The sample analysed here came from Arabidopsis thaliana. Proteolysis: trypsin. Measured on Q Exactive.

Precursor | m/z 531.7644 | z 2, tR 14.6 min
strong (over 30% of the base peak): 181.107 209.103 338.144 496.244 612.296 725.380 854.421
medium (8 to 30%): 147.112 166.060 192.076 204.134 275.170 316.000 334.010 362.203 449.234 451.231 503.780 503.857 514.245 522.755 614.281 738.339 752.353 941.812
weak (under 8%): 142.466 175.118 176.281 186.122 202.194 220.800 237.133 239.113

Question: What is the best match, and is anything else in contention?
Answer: AHELYSSAGK (99%)

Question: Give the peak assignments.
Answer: 147.112 y1+, 181.107 a2+, 186.122 y2-H2O+, 204.134 y2+, 209.103 b2+, 275.170 y3+, 338.144 b3+, 362.203 y4+, 449.234 y5+, 451.231 b4+, 496.244 y9++, 522.755 precursor-H2O++, 612.296 y6+, 725.380 y7+, 854.421 y8+